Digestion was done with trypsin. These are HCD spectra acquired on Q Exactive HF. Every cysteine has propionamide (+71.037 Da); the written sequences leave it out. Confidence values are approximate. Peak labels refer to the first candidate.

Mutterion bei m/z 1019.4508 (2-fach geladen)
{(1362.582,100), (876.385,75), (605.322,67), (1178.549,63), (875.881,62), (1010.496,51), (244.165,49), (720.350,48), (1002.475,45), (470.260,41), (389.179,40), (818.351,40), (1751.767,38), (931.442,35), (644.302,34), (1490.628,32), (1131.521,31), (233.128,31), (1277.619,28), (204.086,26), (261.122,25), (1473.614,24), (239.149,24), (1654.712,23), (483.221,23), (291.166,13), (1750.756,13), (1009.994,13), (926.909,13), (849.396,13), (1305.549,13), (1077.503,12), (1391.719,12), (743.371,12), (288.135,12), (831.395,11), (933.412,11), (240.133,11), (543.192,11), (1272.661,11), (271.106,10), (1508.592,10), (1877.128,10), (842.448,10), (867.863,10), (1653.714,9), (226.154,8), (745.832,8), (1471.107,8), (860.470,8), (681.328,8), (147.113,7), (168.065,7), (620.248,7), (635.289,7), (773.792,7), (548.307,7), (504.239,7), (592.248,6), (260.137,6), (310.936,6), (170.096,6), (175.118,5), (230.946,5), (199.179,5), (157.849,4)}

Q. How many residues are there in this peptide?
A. Residues: 16.

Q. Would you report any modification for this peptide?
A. No.

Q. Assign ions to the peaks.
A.
147.113: y1
226.154: y2-18
244.165: y2
260.137: a2
288.135: b2
389.179: internal-PYQ
470.260: y4
620.248: internal-PYQGC
644.302: y5
745.832: y12^2+
818.351: y6
875.881: y14^2+
876.385: y14^2+ isotope
931.442: y7
1002.475: y8
1131.521: y9
1305.549: y10
1362.582: y11
1473.614: y12-17
1490.628: y12
1653.714: y13
1750.756: y14

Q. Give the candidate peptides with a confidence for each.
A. {"WTPYQGCEALCCPEPK": "99%"}

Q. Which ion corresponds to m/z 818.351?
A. The peak at m/z 818.351 comes from y6, that is, the last 6 residues (CCPEPK), charge 1+.

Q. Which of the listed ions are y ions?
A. y1, y2, y4, y5, y6, y7, y8, y9, y10, y11, y12, y13 and y14.

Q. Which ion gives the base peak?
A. m/z 1362.582 represents y11, namely the last 11 residues (GCEALCCPEPK), charge 1+.

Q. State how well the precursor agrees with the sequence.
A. The theoretical value, m/z 1019.4470, yields a relative error of +3.7 ppm.